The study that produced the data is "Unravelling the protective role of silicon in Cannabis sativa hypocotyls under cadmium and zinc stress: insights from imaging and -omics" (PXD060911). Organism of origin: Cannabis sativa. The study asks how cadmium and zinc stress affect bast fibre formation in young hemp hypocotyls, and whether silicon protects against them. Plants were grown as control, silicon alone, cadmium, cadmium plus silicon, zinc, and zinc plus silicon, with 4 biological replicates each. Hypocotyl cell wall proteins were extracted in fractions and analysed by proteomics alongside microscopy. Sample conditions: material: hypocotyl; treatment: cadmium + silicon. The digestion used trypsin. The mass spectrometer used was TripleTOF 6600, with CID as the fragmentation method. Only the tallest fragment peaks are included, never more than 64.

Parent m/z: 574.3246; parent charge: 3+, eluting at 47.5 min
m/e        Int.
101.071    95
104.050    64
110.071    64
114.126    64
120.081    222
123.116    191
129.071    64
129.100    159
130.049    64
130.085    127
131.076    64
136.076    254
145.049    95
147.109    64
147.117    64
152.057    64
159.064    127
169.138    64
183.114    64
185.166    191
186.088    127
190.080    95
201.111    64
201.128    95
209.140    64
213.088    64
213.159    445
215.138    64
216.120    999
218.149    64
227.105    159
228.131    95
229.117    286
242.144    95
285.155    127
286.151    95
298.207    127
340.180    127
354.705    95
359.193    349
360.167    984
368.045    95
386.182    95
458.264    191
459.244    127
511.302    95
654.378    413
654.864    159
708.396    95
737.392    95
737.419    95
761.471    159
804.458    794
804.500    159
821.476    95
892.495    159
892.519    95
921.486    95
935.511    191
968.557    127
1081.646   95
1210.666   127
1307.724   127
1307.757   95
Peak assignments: imm. Q 101.071; imm. H 110.071; imm. F 120.081; y1-NH3+ 130.085; b2+ 229.117; y6++ 354.705; y3+ 359.193; y4+ 458.264; LFIH internal 511.302; y11++ 654.378; y6+ 708.396; PELFIH internal 737.392; y7-NH3+ 804.458; y7+ 821.476; y8+ 968.557; y9+ 1081.646; y10+ 1210.666; y11+ 1307.724
Match: LDGQPELFIHIVPDK
Match confidence: probable, 90%
PTMs: none | Chemical formula: C80H125N19O23 | Monoisotopic mass: 1719.9196 Da | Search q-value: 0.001 | Precursor neutral mass: 1719.952 Da | Order taken from the database: L1-D2, G3-Q4, H10-I11, P13-K15